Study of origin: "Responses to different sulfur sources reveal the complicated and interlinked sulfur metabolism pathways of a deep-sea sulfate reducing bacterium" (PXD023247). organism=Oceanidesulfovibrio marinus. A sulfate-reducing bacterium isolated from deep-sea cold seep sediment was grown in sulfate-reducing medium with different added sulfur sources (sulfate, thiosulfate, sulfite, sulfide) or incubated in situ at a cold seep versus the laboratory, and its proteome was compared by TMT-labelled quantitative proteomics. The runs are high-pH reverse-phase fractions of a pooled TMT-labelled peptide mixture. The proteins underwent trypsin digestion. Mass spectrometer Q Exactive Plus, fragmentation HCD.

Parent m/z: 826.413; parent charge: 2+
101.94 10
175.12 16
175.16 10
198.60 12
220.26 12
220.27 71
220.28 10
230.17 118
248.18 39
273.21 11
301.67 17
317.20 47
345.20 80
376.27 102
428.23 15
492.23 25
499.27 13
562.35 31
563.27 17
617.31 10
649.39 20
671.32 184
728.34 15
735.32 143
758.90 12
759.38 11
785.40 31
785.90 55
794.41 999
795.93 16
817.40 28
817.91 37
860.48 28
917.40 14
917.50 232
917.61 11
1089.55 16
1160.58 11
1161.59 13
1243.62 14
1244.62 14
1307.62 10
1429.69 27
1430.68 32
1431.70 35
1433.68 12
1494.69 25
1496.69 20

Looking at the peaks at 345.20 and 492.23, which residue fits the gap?
The difference is 147.03, which corresponds to methionine (M) with oxidation, residue mass 147.04.

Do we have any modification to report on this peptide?
Yes. The peptide carries the following: a TMT 6/10/11-plex tag on the N-terminus, oxidation on M2 and a TMT 6/10/11-plex tag on K11.

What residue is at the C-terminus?
K, lysine.

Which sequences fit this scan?
[+229.1629]-DM[+15.9949]AGDGPNSWK[+229.1629]
Estimated confidence: high

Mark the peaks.
y1 = 376.27, y2 = 562.35, y3 = 649.39, y5 = 860.48, y6 = 917.50, y8 = 1089.55, y9 = 1160.58, y10 = 1307.62, b1 = 345.20, b2 = 492.23, b3 = 563.27, b5 = 735.32, y10-CH4SO = 1243.62, b2-CH4SO = 428.23, b3-CH4SO = 499.27, b5-CH4SO = 671.32, b6-CH4SO = 728.34, a1 = 317.20, precursor-CH4SO++ = 794.41, precursor-H2O++ = 817.40, whole tag = 230.17, precursor-H2O++ isotope = 817.91, y9 isotope = 1161.59, y10-CH4SO isotope = 1244.62

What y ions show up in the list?
y1, y2, y3, y5, y6, y8, y9 and y10.